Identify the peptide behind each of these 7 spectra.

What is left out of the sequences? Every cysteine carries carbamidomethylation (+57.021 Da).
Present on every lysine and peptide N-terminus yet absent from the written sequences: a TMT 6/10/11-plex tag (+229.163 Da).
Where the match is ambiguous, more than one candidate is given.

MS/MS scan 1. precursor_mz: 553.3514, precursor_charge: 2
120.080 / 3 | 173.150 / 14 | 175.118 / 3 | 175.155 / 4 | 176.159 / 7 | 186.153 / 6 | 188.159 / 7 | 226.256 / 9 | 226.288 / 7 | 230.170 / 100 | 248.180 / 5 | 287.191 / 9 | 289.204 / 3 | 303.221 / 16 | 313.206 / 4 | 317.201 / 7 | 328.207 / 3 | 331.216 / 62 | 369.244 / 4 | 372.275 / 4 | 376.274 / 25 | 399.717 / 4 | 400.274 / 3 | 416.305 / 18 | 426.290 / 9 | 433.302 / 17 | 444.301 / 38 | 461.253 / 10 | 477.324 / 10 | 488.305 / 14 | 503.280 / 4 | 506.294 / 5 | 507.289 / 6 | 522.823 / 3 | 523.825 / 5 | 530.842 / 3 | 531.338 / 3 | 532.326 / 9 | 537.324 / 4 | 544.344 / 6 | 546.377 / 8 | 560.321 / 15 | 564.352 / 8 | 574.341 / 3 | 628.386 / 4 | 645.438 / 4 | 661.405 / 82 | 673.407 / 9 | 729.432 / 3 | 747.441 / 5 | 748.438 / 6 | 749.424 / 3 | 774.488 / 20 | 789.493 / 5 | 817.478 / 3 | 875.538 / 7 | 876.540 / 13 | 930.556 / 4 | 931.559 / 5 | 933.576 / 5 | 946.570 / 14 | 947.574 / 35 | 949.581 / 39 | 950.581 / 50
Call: SGSVIGK (high, 90%)
Explained peaks:
120.080 / 3 [none] | 173.150 / 14 [none] | 175.118 / 3 [none] | 175.155 / 4 [none] | 176.159 / 7 [none] | 186.153 / 6 [none] | 188.159 / 7 [none] | 226.256 / 9 [none] | 226.288 / 7 [none] | 230.170 / 100 [whole tag] | 248.180 / 5 [none] | 287.191 / 9 [none] | 289.204 / 3 [a(1)] | 303.221 / 16 [none] | 313.206 / 4 [none] | 317.201 / 7 [b(1)] | 328.207 / 3 [none] | 331.216 / 62 [none] | 369.244 / 4 [none] | 372.275 / 4 [none] | 376.274 / 25 [y(1)] | 399.717 / 4 [none] | 400.274 / 3 [none] | 416.305 / 18 [none] | 426.290 / 9 [none] | 433.302 / 17 [y(2)] | 444.301 / 38 [none] | 461.253 / 10 [b(3)] | 477.324 / 10 [none] | 488.305 / 14 [none] | 503.280 / 4 [none] | 506.294 / 5 [none] | 507.289 / 6 [none] | 522.823 / 3 [none] | 523.825 / 5 [none] | 530.842 / 3 [none] | 531.338 / 3 [none] | 532.326 / 9 [a(4)] | 537.324 / 4 [none] | 544.344 / 6 [precursor-H2O++] | 546.377 / 8 [y(3)] | 560.321 / 15 [b(4)] | 564.352 / 8 [none] | 574.341 / 3 [none] | 628.386 / 4 [none] | 645.438 / 4 [y(4)] | 661.405 / 82 [none] | 673.407 / 9 [b(5)] | 729.432 / 3 [none] | 747.441 / 5 [none] | 748.438 / 6 [none] | 749.424 / 3 [none] | 774.488 / 20 [none] | 789.493 / 5 [y(6)] | 817.478 / 3 [none] | 875.538 / 7 [none] | 876.540 / 13 [none] | 930.556 / 4 [none] | 931.559 / 5 [none] | 933.576 / 5 [none] | 946.570 / 14 [none] | 947.574 / 35 [none] | 949.581 / 39 [none] | 950.581 / 50 [none]

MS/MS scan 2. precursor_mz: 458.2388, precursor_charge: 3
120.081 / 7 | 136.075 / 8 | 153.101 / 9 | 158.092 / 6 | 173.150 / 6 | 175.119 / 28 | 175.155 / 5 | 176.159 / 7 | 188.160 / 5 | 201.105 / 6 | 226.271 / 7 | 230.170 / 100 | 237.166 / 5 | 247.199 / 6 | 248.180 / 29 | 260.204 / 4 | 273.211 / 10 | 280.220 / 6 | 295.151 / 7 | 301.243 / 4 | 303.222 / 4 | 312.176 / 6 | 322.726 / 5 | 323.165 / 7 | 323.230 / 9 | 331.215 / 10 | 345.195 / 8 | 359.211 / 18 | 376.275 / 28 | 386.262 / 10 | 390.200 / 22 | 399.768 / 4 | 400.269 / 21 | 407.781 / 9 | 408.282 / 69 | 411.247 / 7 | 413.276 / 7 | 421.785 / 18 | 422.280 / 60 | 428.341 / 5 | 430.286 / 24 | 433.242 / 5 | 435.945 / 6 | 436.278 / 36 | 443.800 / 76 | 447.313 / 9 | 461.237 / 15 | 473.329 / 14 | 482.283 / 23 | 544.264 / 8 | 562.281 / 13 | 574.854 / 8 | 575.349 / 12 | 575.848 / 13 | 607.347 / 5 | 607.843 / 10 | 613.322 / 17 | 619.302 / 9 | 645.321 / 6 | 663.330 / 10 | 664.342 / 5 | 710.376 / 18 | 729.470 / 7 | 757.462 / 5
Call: CATTPMAVHR (very high, 99%)
Explained peaks:
120.081 / 7 [none] | 136.075 / 8 [none] | 153.101 / 9 [none] | 158.092 / 6 [y(1)-NH3] | 173.150 / 6 [none] | 175.119 / 28 [y(1)] | 175.155 / 5 [none] | 176.159 / 7 [none] | 188.160 / 5 [none] | 201.105 / 6 [none] | 226.271 / 7 [none] | 230.170 / 100 [whole tag] | 237.166 / 5 [none] | 247.199 / 6 [none] | 248.180 / 29 [none] | 260.204 / 4 [none] | 273.211 / 10 [none] | 280.220 / 6 [none] | 295.151 / 7 [y(2)-NH3] | 301.243 / 4 [none] | 303.222 / 4 [none] | 312.176 / 6 [y(2)] | 322.726 / 5 [none] | 323.165 / 7 [none] | 323.230 / 9 [none] | 331.215 / 10 [none] | 345.195 / 8 [none] | 359.211 / 18 [none] | 376.275 / 28 [none] | 386.262 / 10 [none] | 390.200 / 22 [b(1)] | 399.768 / 4 [none] | 400.269 / 21 [none] | 407.781 / 9 [none] | 408.282 / 69 [none] | 411.247 / 7 [y(3)] | 413.276 / 7 [none] | 421.785 / 18 [none] | 422.280 / 60 [none] | 428.341 / 5 [none] | 430.286 / 24 [none] | 433.242 / 5 [a(2)] | 435.945 / 6 [none] | 436.278 / 36 [none] | 443.800 / 76 [none] | 447.313 / 9 [none] | 461.237 / 15 [b(2)] | 473.329 / 14 [none] | 482.283 / 23 [y(4)] | 544.264 / 8 [none] | 562.281 / 13 [b(3)] | 574.854 / 8 [none] | 575.349 / 12 [none] | 575.848 / 13 [none] | 607.347 / 5 [none] | 607.843 / 10 [none] | 613.322 / 17 [y(5)] | 619.302 / 9 [none] | 645.321 / 6 [b(4)-H2O] | 663.330 / 10 [b(4)] | 664.342 / 5 [none] | 710.376 / 18 [y(6)] | 729.470 / 7 [none] | 757.462 / 5 [none]

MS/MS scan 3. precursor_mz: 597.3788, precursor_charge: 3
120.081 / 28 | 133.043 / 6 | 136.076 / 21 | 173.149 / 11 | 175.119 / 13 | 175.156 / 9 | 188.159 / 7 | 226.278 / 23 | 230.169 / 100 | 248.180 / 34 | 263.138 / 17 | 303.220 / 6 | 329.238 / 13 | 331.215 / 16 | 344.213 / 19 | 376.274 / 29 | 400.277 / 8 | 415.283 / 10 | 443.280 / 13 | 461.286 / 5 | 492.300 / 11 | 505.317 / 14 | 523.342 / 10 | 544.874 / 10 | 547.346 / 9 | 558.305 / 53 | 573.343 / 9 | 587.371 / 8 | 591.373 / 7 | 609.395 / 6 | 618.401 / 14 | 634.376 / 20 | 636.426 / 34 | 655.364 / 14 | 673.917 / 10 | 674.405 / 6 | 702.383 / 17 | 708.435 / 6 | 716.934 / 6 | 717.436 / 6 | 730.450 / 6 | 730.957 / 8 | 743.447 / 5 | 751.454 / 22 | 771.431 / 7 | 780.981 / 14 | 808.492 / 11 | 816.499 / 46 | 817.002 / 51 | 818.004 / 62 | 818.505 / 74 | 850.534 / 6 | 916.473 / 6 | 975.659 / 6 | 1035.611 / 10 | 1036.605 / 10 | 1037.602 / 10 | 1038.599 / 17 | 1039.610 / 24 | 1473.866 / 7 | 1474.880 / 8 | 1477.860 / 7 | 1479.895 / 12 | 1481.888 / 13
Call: TLEEIKLEK (high, 90%)
Explained peaks:
120.081 / 28 [none] | 133.043 / 6 [none] | 136.076 / 21 [none] | 173.149 / 11 [none] | 175.119 / 13 [none] | 175.156 / 9 [none] | 188.159 / 7 [none] | 226.278 / 23 [none] | 230.169 / 100 [whole tag] | 248.180 / 34 [none] | 263.138 / 17 [none] | 303.220 / 6 [a(1)] | 329.238 / 13 [none] | 331.215 / 16 [b(1)] | 344.213 / 19 [none] | 376.274 / 29 [y(1)] | 400.277 / 8 [none] | 415.283 / 10 [none] | 443.280 / 13 [none] | 461.286 / 5 [none] | 492.300 / 11 [none] | 505.317 / 14 [y(2)] | 523.342 / 10 [none] | 544.874 / 10 [y(5)++] | 547.346 / 9 [none] | 558.305 / 53 [none] | 573.343 / 9 [b(3)] | 587.371 / 8 [none] | 591.373 / 7 [precursor-H2O+++] | 609.395 / 6 [y(6)++] | 618.401 / 14 [y(3)] | 634.376 / 20 [none] | 636.426 / 34 [none] | 655.364 / 14 [none] | 673.917 / 10 [y(7)++] | 674.405 / 6 [none] | 702.383 / 17 [b(4)] | 708.435 / 6 [none] | 716.934 / 6 [none] | 717.436 / 6 [none] | 730.450 / 6 [none] | 730.957 / 8 [none] | 743.447 / 5 [none] | 751.454 / 22 [none] | 771.431 / 7 [none] | 780.981 / 14 [none] | 808.492 / 11 [none] | 816.499 / 46 [none] | 817.002 / 51 [none] | 818.004 / 62 [none] | 818.505 / 74 [none] | 850.534 / 6 [none] | 916.473 / 6 [none] | 975.659 / 6 [y(4)] | 1035.611 / 10 [none] | 1036.605 / 10 [none] | 1037.602 / 10 [none] | 1038.599 / 17 [none] | 1039.610 / 24 [none] | 1473.866 / 7 [none] | 1474.880 / 8 [none] | 1477.860 / 7 [none] | 1479.895 / 12 [none] | 1481.888 / 13 [none]

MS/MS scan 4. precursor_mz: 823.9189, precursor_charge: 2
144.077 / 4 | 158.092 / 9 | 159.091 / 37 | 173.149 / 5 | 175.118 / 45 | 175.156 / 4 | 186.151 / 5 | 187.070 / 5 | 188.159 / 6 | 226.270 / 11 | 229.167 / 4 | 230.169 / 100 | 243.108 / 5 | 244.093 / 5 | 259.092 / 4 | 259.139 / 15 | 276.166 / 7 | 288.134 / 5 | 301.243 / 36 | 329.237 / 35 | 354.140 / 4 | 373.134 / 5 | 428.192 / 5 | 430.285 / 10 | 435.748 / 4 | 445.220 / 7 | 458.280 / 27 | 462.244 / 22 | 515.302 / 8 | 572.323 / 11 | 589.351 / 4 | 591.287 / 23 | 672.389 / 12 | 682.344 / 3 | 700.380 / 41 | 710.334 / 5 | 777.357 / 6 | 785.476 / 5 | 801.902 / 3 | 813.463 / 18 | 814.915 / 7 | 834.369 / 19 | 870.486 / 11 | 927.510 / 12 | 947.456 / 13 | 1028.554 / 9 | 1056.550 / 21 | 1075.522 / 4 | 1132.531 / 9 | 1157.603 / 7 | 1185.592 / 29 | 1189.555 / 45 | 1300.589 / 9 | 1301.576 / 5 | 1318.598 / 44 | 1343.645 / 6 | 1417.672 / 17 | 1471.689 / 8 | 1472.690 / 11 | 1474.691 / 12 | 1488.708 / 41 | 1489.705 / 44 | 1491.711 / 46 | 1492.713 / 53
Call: VEGGQLGGEEWTR (very high, 99%)
Explained peaks:
144.077 / 4 [none] | 158.092 / 9 [y(1)-NH3] | 159.091 / 37 [imm(W)] | 173.149 / 5 [none] | 175.118 / 45 [y(1)] | 175.156 / 4 [none] | 186.151 / 5 [none] | 187.070 / 5 [internal EG] | 188.159 / 6 [none] | 226.270 / 11 [none] | 229.167 / 4 [none] | 230.169 / 100 [whole tag] | 243.108 / 5 [internal GGQ] | 244.093 / 5 [internal EGG] | 259.092 / 4 [internal EE] | 259.139 / 15 [y(2)-NH3] | 276.166 / 7 [y(2)] | 288.134 / 5 [internal WT] | 301.243 / 36 [a(1)] | 329.237 / 35 [b(1)] | 354.140 / 4 [none] | 373.134 / 5 [internal GGEE] | 428.192 / 5 [none] | 430.285 / 10 [a(2)] | 435.748 / 4 [none] | 445.220 / 7 [y(3)-NH3] | 458.280 / 27 [b(2)] | 462.244 / 22 [y(3)] | 515.302 / 8 [b(3)] | 572.323 / 11 [b(4)] | 589.351 / 4 [none] | 591.287 / 23 [y(4)] | 672.389 / 12 [a(5)] | 682.344 / 3 [none] | 700.380 / 41 [b(5)] | 710.334 / 5 [none] | 777.357 / 6 [y(6)] | 785.476 / 5 [none] | 801.902 / 3 [none] | 813.463 / 18 [b(6)] | 814.915 / 7 [precursor-H2O++] | 834.369 / 19 [y(7)] | 870.486 / 11 [b(7)] | 927.510 / 12 [b(8)] | 947.456 / 13 [y(8)] | 1028.554 / 9 [a(9)] | 1056.550 / 21 [b(9)] | 1075.522 / 4 [y(9)] | 1132.531 / 9 [y(10)] | 1157.603 / 7 [a(10)] | 1185.592 / 29 [b(10)] | 1189.555 / 45 [y(11)] | 1300.589 / 9 [y(12)-H2O] | 1301.576 / 5 [y(12)-NH3] | 1318.598 / 44 [y(12)] | 1343.645 / 6 [none] | 1417.672 / 17 [none] | 1471.689 / 8 [none] | 1472.690 / 11 [none] | 1474.691 / 12 [none] | 1488.708 / 41 [none] | 1489.705 / 44 [none] | 1491.711 / 46 [none] | 1492.713 / 53 [none]

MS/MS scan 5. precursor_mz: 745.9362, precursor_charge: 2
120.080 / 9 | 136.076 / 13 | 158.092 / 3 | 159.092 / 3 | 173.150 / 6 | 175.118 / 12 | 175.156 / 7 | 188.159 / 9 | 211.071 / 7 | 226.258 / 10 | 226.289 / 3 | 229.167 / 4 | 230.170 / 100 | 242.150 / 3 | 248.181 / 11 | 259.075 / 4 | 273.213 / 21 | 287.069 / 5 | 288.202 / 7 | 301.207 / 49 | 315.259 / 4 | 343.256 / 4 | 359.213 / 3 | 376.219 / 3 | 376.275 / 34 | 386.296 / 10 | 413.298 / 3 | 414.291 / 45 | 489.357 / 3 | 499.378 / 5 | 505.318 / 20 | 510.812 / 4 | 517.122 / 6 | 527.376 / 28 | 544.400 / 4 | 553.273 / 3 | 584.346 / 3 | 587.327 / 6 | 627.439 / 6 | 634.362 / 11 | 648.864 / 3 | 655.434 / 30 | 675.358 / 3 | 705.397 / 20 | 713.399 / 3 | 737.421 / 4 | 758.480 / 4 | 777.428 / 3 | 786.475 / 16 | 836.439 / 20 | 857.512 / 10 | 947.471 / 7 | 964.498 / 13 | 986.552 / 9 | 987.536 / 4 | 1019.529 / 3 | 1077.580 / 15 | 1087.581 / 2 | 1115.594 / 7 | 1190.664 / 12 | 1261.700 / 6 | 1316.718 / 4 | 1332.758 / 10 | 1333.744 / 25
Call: ALLQMAEEK (very high, 99%)
Explained peaks:
120.080 / 9 [none] | 136.076 / 13 [none] | 158.092 / 3 [none] | 159.092 / 3 [none] | 173.150 / 6 [none] | 175.118 / 12 [none] | 175.156 / 7 [none] | 188.159 / 9 [none] | 211.071 / 7 [none] | 226.258 / 10 [none] | 226.289 / 3 [none] | 229.167 / 4 [none] | 230.170 / 100 [whole tag] | 242.150 / 3 [internal LQ] | 248.181 / 11 [none] | 259.075 / 4 [none] | 273.213 / 21 [a(1)] | 287.069 / 5 [none] | 288.202 / 7 [none] | 301.207 / 49 [b(1)] | 315.259 / 4 [none] | 343.256 / 4 [none] | 359.213 / 3 [none] | 376.219 / 3 [none] | 376.275 / 34 [y(1)] | 386.296 / 10 [a(2)] | 413.298 / 3 [none] | 414.291 / 45 [b(2)] | 489.357 / 3 [none] | 499.378 / 5 [a(3)] | 505.318 / 20 [y(2)] | 510.812 / 4 [none] | 517.122 / 6 [none] | 527.376 / 28 [b(3)] | 544.400 / 4 [none] | 553.273 / 3 [none] | 584.346 / 3 [none] | 587.327 / 6 [y(8)-NH3++] | 627.439 / 6 [a(4)] | 634.362 / 11 [y(3)] | 648.864 / 3 [none] | 655.434 / 30 [b(4)] | 675.358 / 3 [none] | 705.397 / 20 [y(4)] | 713.399 / 3 [none] | 737.421 / 4 [precursor-NH3++] | 758.480 / 4 [a(5)] | 777.428 / 3 [none] | 786.475 / 16 [b(5)] | 836.439 / 20 [y(5)] | 857.512 / 10 [b(6)] | 947.471 / 7 [y(6)-NH3] | 964.498 / 13 [y(6)] | 986.552 / 9 [b(7)] | 987.536 / 4 [none] | 1019.529 / 3 [none] | 1077.580 / 15 [y(7)] | 1087.581 / 2 [none] | 1115.594 / 7 [b(8)] | 1190.664 / 12 [y(8)] | 1261.700 / 6 [none] | 1316.718 / 4 [none] | 1332.758 / 10 [none] | 1333.744 / 25 [none]

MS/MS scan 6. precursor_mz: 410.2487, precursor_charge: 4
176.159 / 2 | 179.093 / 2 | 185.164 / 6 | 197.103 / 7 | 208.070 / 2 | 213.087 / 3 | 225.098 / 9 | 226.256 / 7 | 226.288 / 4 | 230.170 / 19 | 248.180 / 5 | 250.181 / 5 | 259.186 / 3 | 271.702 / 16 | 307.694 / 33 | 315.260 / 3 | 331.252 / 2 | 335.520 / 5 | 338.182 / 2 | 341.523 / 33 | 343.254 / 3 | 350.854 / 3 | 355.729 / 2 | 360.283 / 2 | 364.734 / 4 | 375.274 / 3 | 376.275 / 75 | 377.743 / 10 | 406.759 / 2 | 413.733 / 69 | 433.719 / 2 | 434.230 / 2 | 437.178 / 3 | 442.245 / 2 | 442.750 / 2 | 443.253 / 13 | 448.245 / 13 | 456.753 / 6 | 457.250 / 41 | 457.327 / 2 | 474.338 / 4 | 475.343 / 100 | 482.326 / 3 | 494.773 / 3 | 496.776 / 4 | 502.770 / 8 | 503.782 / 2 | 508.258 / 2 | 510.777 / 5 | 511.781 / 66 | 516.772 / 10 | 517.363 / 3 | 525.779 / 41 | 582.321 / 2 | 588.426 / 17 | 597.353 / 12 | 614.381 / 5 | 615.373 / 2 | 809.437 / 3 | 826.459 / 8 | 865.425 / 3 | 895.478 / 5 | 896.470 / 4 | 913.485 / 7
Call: LRDPDSHIVK (very high, 99%)
Explained peaks:
176.159 / 2 [none] | 179.093 / 2 [none] | 185.164 / 6 [none] | 197.103 / 7 [internal SH-CO] | 208.070 / 2 [none] | 213.087 / 3 [internal DP] | 225.098 / 9 [internal SH] | 226.256 / 7 [none] | 226.288 / 4 [none] | 230.170 / 19 [whole tag] | 248.180 / 5 [none] | 250.181 / 5 [b(2)++] | 259.186 / 3 [none] | 271.702 / 16 [none] | 307.694 / 33 [b(3)++] | 315.260 / 3 [a(1)] | 331.252 / 2 [none] | 335.520 / 5 [none] | 338.182 / 2 [internal SHI] | 341.523 / 33 [none] | 343.254 / 3 [b(1)] | 350.854 / 3 [b(7)+++] | 355.729 / 2 [none] | 360.283 / 2 [none] | 364.734 / 4 [none] | 375.274 / 3 [none] | 376.275 / 75 [y(1)] | 377.743 / 10 [none] | 406.759 / 2 [y(5)++] | 413.733 / 69 [b(5)++] | 433.719 / 2 [none] | 434.230 / 2 [none] | 437.178 / 3 [internal PDSH] | 442.245 / 2 [none] | 442.750 / 2 [none] | 443.253 / 13 [none] | 448.245 / 13 [b(6)-H2O++] | 456.753 / 6 [none] | 457.250 / 41 [b(6)++] | 457.327 / 2 [none] | 474.338 / 4 [none] | 475.343 / 100 [y(2)] | 482.326 / 3 [b(2)-NH3] | 494.773 / 3 [none] | 496.776 / 4 [none] | 502.770 / 8 [none] | 503.782 / 2 [none] | 508.258 / 2 [none] | 510.777 / 5 [none] | 511.781 / 66 [none] | 516.772 / 10 [b(7)-H2O++] | 517.363 / 3 [none] | 525.779 / 41 [b(7)++] | 582.321 / 2 [b(8)++] | 588.426 / 17 [y(3)] | 597.353 / 12 [b(3)-NH3] | 614.381 / 5 [b(3)] | 615.373 / 2 [none] | 809.437 / 3 [b(5)-NH3] | 826.459 / 8 [b(5)] | 865.425 / 3 [none] | 895.478 / 5 [b(6)-H2O] | 896.470 / 4 [b(6)-NH3] | 913.485 / 7 [b(6)]

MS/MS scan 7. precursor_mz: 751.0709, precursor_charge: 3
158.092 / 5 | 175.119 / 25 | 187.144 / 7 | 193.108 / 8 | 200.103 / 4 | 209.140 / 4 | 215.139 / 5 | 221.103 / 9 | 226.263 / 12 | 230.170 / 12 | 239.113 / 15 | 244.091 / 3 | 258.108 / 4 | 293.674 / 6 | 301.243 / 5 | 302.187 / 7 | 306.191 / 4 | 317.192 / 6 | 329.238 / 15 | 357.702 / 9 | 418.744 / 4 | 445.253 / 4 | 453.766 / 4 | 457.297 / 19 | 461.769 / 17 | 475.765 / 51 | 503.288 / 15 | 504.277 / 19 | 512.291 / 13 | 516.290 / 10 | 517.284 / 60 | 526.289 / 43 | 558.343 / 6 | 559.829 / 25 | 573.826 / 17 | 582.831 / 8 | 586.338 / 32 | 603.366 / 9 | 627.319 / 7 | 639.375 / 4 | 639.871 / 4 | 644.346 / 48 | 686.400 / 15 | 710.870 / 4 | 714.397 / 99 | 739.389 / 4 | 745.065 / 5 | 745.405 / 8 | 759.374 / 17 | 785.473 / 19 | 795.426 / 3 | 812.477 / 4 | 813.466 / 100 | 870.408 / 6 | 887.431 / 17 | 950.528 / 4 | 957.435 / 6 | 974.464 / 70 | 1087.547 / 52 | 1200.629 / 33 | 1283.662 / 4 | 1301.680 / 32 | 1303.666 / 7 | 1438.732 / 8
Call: VQEQVHTLLSQDQAQAAR (very high, 99%)
Explained peaks:
158.092 / 5 [y(1)-NH3] | 175.119 / 25 [y(1)] | 187.144 / 7 [internal TL-CO] | 193.108 / 8 [none] | 200.103 / 4 [internal QA] | 209.140 / 4 [none] | 215.139 / 5 [internal TL] | 221.103 / 9 [internal HT-H2O] | 226.263 / 12 [none] | 230.170 / 12 [whole tag] | 239.113 / 15 [internal HT] | 244.091 / 3 [internal QD] | 258.108 / 4 [internal QE] | 293.674 / 6 [none] | 301.243 / 5 [a(1)] | 302.187 / 7 [none] | 306.191 / 4 [none] | 317.192 / 6 [y(3)] | 329.238 / 15 [b(1)] | 357.702 / 9 [none] | 418.744 / 4 [none] | 445.253 / 4 [y(4)] | 453.766 / 4 [none] | 457.297 / 19 [b(2)] | 461.769 / 17 [none] | 475.765 / 51 [b(6)++] | 503.288 / 15 [none] | 504.277 / 19 [none] | 512.291 / 13 [none] | 516.290 / 10 [y(5)] | 517.284 / 60 [b(7)-H2O++] | 526.289 / 43 [b(7)++] | 558.343 / 6 [a(3)] | 559.829 / 25 [none] | 573.826 / 17 [b(8)-H2O++] | 582.831 / 8 [b(8)++] | 586.338 / 32 [b(3)] | 603.366 / 9 [none] | 627.319 / 7 [y(6)-NH3] | 639.375 / 4 [b(9)++] | 639.871 / 4 [b(9)++ iso1] | 644.346 / 48 [y(6)] | 686.400 / 15 [a(4)] | 710.870 / 4 [y(13)-H2O++] | 714.397 / 99 [b(4)] | 739.389 / 4 [none] | 745.065 / 5 [precursor-H2O+++] | 745.405 / 8 [precursor-H2O+++ iso1] | 759.374 / 17 [y(7)] | 785.473 / 19 [a(5)] | 795.426 / 3 [b(12)-H2O++] | 812.477 / 4 [none] | 813.466 / 100 [b(5)] | 870.408 / 6 [y(8)-NH3] | 887.431 / 17 [y(8)] | 950.528 / 4 [b(6)] | 957.435 / 6 [y(9)-NH3] | 974.464 / 70 [y(9)] | 1087.547 / 52 [y(10)] | 1200.629 / 33 [y(11)] | 1283.662 / 4 [y(12)-H2O] | 1301.680 / 32 [y(12)] | 1303.666 / 7 [none] | 1438.732 / 8 [y(13)]

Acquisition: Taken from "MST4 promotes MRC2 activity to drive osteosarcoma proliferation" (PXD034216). The sample originates from Homo sapiens. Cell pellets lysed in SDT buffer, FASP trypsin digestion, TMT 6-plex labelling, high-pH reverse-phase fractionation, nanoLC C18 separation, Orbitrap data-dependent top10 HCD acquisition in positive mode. Sample details: strain: SaOS-2; material: osteosarcoma cells; tmt mix: MST4 overexpression and empty vector control, three replicates each. The peptides result from digestion with trypsin. Acquired on Orbitrap Fusion with HCD.